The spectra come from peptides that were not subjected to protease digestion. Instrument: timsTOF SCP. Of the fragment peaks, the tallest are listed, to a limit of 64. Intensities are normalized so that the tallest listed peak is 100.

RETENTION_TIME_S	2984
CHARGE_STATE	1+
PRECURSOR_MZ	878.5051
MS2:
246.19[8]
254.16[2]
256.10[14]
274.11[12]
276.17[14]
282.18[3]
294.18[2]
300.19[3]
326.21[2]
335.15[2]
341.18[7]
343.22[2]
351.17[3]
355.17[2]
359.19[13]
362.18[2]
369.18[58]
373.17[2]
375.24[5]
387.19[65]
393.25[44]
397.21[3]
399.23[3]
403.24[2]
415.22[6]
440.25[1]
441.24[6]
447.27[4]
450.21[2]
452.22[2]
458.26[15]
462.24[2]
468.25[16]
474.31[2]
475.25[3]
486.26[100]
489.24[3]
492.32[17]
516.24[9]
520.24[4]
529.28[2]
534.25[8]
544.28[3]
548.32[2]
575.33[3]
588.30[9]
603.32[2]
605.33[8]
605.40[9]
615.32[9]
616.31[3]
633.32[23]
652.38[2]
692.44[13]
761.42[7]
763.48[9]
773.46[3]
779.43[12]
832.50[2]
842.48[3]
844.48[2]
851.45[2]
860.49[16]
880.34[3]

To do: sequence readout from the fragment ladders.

The precursor sits at m/z 878.5051 with charge 1+, so the neutral mass is 877.498 Da.

y series | from C-terminus | start H2O + H+ (19.018):
y2 246.19: +227.17 = a gap, perhaps K + V
y3 393.25: +147.06 = F
y4 492.32: +99.07 = V
y5 605.40: +113.08 = L/I
y6 692.44: +87.04 = S
y7 763.48: +71.04 = A
How far from the last y ion to MH+? 115.03 = D

The b ladder begins at 1.007 (a proton) and is read from the N-terminus:
b 274.11: +273.10 = a gap, perhaps S + W
b 387.19: +113.08 = L/I
b 486.26: +99.07 = V
b 633.32: +147.06 = F
b 761.42: +128.10 = K
The whole peptide (MH+ - H2O) lies 99.07 above the last b ion, matching V

The matching sequence is DASLVFKV, which has a calculated mass of 877.491 Da. These steps cannot tell L from I.

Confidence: almost certain
Labelled peaks:
y2 246.19
b3 274.11
int. FK 276.17
int. SLV-H2O 282.18
int. SLV 300.19
a4 359.19
b4-H2O 369.18
y3-H2O 375.24
b4 387.19
y3 393.25
a5 458.26
b5-H2O 468.25
y4-H2O 474.31
b5 486.26
y4 492.32
a6 605.33
y5 605.40
b6-H2O 615.32
b6-H2O iso1 616.31
b6 633.32
y6 692.44
b7 761.42
y7 763.48
precursor-H2O 860.49